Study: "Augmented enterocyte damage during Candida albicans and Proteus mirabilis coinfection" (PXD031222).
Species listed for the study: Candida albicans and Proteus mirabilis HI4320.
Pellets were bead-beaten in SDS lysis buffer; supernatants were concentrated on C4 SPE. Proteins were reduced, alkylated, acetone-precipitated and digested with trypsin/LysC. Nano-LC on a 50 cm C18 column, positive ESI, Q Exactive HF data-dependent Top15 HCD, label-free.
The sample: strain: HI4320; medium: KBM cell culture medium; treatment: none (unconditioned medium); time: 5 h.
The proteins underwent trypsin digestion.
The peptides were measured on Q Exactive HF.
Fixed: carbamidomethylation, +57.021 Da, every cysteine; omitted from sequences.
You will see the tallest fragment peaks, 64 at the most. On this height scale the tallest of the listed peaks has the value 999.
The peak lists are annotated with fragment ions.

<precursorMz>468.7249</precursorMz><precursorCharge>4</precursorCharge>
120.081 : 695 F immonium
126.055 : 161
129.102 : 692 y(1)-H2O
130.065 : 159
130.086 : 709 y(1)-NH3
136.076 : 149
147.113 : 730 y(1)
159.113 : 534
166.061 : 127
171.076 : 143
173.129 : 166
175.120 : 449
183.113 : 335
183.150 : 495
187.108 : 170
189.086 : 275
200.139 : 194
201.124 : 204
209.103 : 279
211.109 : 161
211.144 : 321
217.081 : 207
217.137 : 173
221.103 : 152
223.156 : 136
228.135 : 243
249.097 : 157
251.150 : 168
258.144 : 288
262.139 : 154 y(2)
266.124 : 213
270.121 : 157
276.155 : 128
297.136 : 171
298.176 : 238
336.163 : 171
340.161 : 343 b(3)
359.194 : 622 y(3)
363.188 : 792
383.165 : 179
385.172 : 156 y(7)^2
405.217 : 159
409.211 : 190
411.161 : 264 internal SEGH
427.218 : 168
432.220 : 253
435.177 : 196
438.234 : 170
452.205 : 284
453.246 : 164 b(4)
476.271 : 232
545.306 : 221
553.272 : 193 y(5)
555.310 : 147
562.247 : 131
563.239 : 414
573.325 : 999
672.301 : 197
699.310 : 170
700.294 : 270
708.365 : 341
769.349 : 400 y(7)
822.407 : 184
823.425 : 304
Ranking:
  TTHLFTSESVSEGHPDK - 90%
Error: +0.4 ppm
Matched intensity: 28%
Bonds covered: 7 of 16
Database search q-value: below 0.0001
From protein: S-adenosylmethionine synthase (metK, B4F1A5)
Organism: Proteus mirabilis
Precursor neutral mass: 1870.870 Da